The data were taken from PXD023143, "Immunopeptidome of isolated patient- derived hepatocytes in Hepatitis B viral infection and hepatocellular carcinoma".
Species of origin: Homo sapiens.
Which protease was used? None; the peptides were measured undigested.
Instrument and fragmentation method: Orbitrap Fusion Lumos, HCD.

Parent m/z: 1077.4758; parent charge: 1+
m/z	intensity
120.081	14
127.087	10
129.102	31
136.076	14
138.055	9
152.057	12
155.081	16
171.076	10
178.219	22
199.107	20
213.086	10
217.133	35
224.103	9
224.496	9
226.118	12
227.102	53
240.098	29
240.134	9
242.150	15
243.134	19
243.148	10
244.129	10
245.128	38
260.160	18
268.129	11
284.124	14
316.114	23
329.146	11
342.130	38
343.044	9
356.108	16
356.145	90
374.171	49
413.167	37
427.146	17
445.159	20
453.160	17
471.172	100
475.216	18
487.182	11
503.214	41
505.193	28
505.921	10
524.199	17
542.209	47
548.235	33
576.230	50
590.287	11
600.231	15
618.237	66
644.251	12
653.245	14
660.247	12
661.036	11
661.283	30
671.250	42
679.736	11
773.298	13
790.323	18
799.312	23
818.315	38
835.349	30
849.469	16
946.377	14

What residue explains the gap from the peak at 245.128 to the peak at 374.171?
The spacing of 129.043 matches glutamate (E), whose residue mass is 129.043.

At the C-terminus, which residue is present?
L/I, leucine or isoleucine.

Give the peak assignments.
260.160 y(2) +QL; 245.128 b(2) +FP; 374.171 b(3) +E; 503.214 b(4) +E; 618.237 b(5) +D; 818.315 b(7) +AE; 946.377 b(8) +Q; 242.150 y(2)-H2O; 600.231 b(5)-H2O; 217.133 a(2); 475.216 a(4); 790.323 a(7); 316.114 int. EDA; 329.146 int. AEQ; 356.145 int. PEE; 445.159 int. EEDA; 471.172 int. PEED; 542.209 int. PEEDA; 671.250 int. PEEDAE; 120.081 imm F

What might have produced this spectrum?
FPEEDAEQL (almost certain)

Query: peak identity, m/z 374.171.
m/z 374.171, ion b(3), the first 3 residues (FPE), charge 1+.

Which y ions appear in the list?
y2.

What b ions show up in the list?
b2, b3, b4, b5, b7 and b8.